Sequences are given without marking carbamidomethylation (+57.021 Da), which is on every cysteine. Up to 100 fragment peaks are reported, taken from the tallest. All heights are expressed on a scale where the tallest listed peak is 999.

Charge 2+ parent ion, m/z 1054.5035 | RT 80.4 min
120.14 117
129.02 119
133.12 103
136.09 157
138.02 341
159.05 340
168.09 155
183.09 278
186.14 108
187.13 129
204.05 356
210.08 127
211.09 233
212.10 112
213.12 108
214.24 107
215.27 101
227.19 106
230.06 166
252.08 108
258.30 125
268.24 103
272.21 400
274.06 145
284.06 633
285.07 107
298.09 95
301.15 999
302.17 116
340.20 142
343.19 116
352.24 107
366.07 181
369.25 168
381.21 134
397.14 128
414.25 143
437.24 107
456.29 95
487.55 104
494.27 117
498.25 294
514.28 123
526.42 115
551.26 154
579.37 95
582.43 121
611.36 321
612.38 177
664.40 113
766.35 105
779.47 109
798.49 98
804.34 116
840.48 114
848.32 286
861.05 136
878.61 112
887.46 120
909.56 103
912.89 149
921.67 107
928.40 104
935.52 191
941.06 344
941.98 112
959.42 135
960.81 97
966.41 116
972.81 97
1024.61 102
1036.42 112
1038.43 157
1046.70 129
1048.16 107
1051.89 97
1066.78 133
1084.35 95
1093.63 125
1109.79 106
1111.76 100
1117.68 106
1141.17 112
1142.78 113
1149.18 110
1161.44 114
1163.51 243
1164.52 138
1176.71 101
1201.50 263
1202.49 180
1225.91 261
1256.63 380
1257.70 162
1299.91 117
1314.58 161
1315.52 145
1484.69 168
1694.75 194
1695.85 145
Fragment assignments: 272.21 y(2), 343.19 y(3), 456.29 y(4), 1163.51 y(13), 582.43 y(13)^2, 230.06 b(2), 664.40 y(7)-NH3, 928.40 b(9)-NH3, 1164.52 y(13) isotope
Call: QTPCACLGGEAGGPAAGPLAPR
Confidence in the match: 50%
Other contenders: n/a
Precursor neutral mass: 2106.992 Da

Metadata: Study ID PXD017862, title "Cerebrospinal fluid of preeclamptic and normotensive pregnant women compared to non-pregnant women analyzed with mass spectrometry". Derived from Homo sapiens. Digestion protease: trypsin. Instrument = Orbitrap Fusion Lumos; fragmentation = HCD. Fragments were measured at unit resolution, so match them within 0.5 m/z.